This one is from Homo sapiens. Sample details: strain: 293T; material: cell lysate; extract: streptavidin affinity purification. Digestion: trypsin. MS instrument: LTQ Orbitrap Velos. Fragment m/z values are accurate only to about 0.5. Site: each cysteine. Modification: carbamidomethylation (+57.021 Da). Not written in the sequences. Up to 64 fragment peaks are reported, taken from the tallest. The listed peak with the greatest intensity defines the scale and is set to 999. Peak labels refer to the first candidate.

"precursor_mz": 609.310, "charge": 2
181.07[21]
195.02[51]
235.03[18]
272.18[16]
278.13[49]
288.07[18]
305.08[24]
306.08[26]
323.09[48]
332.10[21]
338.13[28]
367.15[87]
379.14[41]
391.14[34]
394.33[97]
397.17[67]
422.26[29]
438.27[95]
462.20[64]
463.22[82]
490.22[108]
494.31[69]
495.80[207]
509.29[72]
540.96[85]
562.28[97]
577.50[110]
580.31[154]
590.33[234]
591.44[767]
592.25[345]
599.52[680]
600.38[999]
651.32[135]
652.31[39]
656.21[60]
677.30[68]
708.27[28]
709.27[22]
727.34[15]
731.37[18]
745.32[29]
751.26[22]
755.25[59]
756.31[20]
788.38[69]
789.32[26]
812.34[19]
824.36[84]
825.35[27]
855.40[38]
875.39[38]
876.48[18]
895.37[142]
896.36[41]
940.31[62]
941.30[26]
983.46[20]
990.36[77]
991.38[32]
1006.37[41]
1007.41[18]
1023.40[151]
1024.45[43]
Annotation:
181.07 → y1 +R(+6.02)
278.13 → y2 +P
463.22 → y4 +GQ
562.28 → y5 +V
677.30 → y6 +D
824.36 → y7 +F
895.37 → y8 +A
1023.40 → y9 +Q
195.02 → b2 +GH
323.09 → b3 +Q
656.21 → b6 +AFD
755.25 → b7 +V
812.34 → b8 +G
940.31 → b9 +Q
1006.37 → y9-NH3
305.08 → b3-H2O
306.08 → b3-NH3
600.38 → precursor-H2O^2
756.31 → b7 M+1
825.35 → y7 M+1
896.36 → y8 M+1
941.30 → b9 M+1
1007.41 → y9-NH3 M+1
1024.45 → y9 M+1
Sequences that fit: {"GHQAFDVGQPR(+6.02)": 0.99}
Modifications: a heavy SILAC label on R11 | Elemental formula: C46[13C]6H78N18O16 | Calculated mass: 1216.6044 Da | Explained intensity: 36% | Backbone bonds with an ion: 9 of 10 | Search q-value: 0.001 | From protein: Cation-independent mannose-6-phosphate receptor (IGF2R, P11717) | Protein positions: 239-249 | Residues whose order the peaks leave open: G1-H2